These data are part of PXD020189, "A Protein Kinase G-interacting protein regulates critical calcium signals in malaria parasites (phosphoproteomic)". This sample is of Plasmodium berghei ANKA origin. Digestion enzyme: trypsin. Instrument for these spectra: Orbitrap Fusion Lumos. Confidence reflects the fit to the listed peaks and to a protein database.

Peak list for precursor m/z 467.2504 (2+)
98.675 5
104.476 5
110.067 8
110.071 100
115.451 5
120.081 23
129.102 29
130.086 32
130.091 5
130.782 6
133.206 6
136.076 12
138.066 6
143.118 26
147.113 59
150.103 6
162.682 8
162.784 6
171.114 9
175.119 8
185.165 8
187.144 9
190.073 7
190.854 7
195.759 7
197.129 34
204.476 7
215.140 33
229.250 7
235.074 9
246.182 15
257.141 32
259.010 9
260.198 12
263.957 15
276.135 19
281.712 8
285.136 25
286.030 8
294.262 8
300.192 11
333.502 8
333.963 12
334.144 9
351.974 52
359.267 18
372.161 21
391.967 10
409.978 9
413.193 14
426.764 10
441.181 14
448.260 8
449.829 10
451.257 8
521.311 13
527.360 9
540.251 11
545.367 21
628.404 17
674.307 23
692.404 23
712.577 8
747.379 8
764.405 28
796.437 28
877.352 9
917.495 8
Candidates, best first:
1) HFQFNLK (95%)
Chemical formula: C45H64N12O10; Explained intensity: 37%; Taxon: Plasmodium berghei; Observed mass: 932.486 Da
Peak assignments:
* 110.07 = imm H
* 120.08 = imm F
* 129.10 = y1-18
* 130.09 = y1-17
* 147.11 = y1
* 257.14 = a2
* 260.20 = y2
* 285.14 = b2
* 413.19 = b3
* 521.31 = y4
* 674.31 = b5
* 796.44 = y6